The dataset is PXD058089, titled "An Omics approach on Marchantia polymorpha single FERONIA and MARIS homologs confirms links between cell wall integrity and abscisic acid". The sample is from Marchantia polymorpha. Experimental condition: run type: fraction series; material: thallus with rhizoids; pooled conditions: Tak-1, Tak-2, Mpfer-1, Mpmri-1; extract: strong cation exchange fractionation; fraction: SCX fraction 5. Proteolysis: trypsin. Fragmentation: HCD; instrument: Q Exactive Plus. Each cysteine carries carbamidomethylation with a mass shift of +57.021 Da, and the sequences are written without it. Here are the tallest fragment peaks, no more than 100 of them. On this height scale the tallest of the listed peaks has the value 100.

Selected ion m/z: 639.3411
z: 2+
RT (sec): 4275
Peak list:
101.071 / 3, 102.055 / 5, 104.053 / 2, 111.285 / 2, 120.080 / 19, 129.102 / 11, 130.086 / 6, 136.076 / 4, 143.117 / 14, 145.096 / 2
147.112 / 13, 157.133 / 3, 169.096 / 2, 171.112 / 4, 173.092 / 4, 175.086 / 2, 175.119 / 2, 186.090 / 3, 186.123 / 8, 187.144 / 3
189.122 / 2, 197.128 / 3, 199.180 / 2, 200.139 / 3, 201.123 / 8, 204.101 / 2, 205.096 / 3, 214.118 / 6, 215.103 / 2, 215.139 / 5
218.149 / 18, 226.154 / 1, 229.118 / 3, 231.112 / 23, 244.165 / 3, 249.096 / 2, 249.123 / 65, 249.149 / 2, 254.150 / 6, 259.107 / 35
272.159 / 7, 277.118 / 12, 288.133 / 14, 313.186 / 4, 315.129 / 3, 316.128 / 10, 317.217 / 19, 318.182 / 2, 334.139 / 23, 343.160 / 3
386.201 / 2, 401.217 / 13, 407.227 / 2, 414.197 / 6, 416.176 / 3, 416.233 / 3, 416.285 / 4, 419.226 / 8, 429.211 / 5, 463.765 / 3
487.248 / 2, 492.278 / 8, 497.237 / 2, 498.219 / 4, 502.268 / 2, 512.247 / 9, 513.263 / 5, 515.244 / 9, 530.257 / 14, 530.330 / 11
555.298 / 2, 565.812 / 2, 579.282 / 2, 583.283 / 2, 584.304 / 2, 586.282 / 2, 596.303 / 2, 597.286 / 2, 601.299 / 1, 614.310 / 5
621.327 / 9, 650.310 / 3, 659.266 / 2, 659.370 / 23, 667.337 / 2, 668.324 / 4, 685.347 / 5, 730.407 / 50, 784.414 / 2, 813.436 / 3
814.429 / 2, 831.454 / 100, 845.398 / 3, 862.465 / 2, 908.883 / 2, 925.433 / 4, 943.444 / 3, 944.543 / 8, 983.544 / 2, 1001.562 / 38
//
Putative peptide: EFGLTAENVVAK
Confidence in the match: confident, 99%
Calculated mass: 1276.6663 Da
Bond coverage: 10 of 11
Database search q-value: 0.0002
Organism: Marchantia polymorpha
Observed mass: 1276.668 Da
Order taken from the database: E1-F2
Fragment assignments: 147.112: y1+, 218.149: y2+, 317.217: y3+, 416.285: y4+, 530.330: y5+, 659.370: y6+, 730.407: y7+, 831.454: y8+, 416.233: y8++, 944.543: y9+, 1001.562: y10+, 277.118: b2+, 334.139: b3+, 129.102: y1-H2O+, 130.086: y1-NH3+, 200.139: y2-H2O+, 201.123: y2-NH3+, 814.429: y8-NH3+, 407.227: y8-H2O++, 463.765: y9-H2O++, 983.544: y10-H2O+, 492.278: y10-H2O++, 565.812: y11-H2O++, 259.107: b2-H2O+, 316.128: b3-H2O+, 429.211: b4-H2O+, 530.257: b5-H2O+, 601.299: b6-H2O+, 943.444: b9-H2O+, 102.055: a1+, 249.123: a2+, 143.117: internal-GL-CO, 145.096: internal-TA-CO, 171.112: internal-GL, 173.092: internal-TA, 186.123: internal-NV-CO, 187.144: internal-LT-CO, 197.128: internal-LT-H2O, 205.096: internal-FG, 214.118: internal-NV, 215.139: internal-LT, 254.150: internal-GLT-H2O, 272.159: internal-GLT, 313.186: internal-NVV, 315.129: internal-AEN, 318.182: internal-FGL, 343.160: internal-ENV, 414.197: internal-AENV, 416.176: internal-TAEN, 419.226: internal-FGLT, 120.080: F immonium